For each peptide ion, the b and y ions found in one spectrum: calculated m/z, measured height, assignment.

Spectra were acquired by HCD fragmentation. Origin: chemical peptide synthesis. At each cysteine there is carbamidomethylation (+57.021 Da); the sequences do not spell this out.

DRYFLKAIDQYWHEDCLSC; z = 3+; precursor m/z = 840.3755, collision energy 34
179.048 100 y1
266.081 68 y2
272.135 5 b2
379.165 2 y3
412.227 1 b6++
435.199 3 b3
447.745 19 b7++
504.287 6 b8++
539.195 1 y4
561.801 10 b9++
582.267 9 b4
625.830 1 b10++
695.351 26 b5
707.362 1 b11++
800.401 1 b12++
823.446 13 b6
868.931 9 b13++
894.483 6 b7
920.324 2 y7
933.452 6 b14++
990.966 11 b15++
1007.567 4 b8
1070.981 7 b16++
1106.403 2 y8
1122.594 7 b9
1127.523 2 b17++
1171.039 1 b18++
1250.653 1 b10
1413.716 1 b11

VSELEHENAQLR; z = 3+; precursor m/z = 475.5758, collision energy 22
175.119 1 y1
187.108 10 b2
208.634 1 y3++
244.153 1 y4++
288.203 1 y2
301.174 1 y5++
316.150 1 b3
348.172 1 b6++
365.696 1 y6++
412.693 1 b7++
416.262 1 y3
429.234 1 b4
434.225 3 y7++
469.714 1 b8++
487.299 1 y4
498.746 4 y8++
505.233 1 b9++
555.289 11 y9++
558.277 1 b5
569.262 1 b10++
601.342 1 y5
619.810 46 y10++
625.804 1 b11++
663.326 100 y11++
695.336 1 b6
730.384 1 y6
867.443 1 y7
938.421 1 b8
996.486 1 y8
1109.570 1 y9

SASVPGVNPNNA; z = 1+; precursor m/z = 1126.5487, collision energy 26
415.194 18 y4
529.237 14 y5
712.362 8 b8
782.379 100 y8
881.448 5 y9

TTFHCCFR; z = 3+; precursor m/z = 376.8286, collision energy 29
175.119 15 y1
203.103 7 b2
321.628 2 y4++
322.187 9 y2
390.157 97 y5++
463.692 18 y6++
482.218 20 y3
514.215 8 y7++
642.249 100 y4
779.308 32 y5

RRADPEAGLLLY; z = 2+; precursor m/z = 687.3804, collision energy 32
182.081 7 y1
295.165 13 y2
313.210 10 b2
363.188 8 b6++
384.247 2 b3
398.707 3 b7++
408.249 1 y3
427.217 26 b8++
483.759 63 b9++
499.274 100 b4
540.301 83 b10++
596.326 1 b5
596.844 38 b11++
649.392 1 y6
725.369 3 b6
796.406 1 b7
853.427 5 b8
875.487 24 y8
966.512 8 b9
1079.596 7 b10
1192.680 1 b11
1217.652 1 y11

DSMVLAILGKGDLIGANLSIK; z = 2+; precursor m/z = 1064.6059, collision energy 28
147.113 13 y1
260.197 13 y2
334.107 19 b3
347.229 26 y3
433.175 46 b4
460.313 11 y4
546.259 23 b5
574.356 19 y5
617.296 100 b6
702.414 38 y7
730.380 61 b7
843.464 33 b8
900.486 10 b9
928.583 12 y9
1100.631 61 y11
1228.726 27 y12
1285.747 83 y13
1398.832 62 y14
1426.797 11 b14
1511.916 20 y15
1582.953 16 y16

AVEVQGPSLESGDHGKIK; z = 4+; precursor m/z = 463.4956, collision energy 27
147.113 9 y1
171.113 51 b2
260.197 7 y2
291.690 7 y5++
300.155 37 b3
349.203 1 y6++
361.865 4 y10+++
377.714 6 y7++
399.224 23 b4
421.230 33 y8++
423.226 56 y12+++
442.233 8 y13+++
445.313 7 y4
484.920 6 y14+++
485.751 52 y9++
517.942 3 y15+++
527.282 5 b5
542.293 49 y10++
582.372 17 y5
584.304 20 b6
585.809 81 y11++
634.336 62 y12++
662.846 100 y13++
726.876 16 y14++
754.421 8 y7
768.389 3 b8
776.410 4 y15++
841.453 25 y8
970.495 15 y9
1083.579 5 y10
1170.611 4 y11

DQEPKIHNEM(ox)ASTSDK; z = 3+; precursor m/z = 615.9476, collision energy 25
147.113 8 y1
244.093 38 b2
262.140 1 y2
373.135 23 b3
424.717 8 b7++
481.738 8 b8++
499.708 10 y9++
537.251 4 y5
546.259 13 b9++
568.238 8 y10++
608.289 7 y6
619.777 7 b10++
624.780 4 y11++
655.296 2 b11++
688.827 2 y12++
698.812 2 b12++
711.367 3 b6
737.354 100 y13++
755.324 7 y7
801.875 44 y14++
848.426 6 b7
850.365 14 b15++
884.367 7 y8
998.410 7 y9
1135.468 1 y10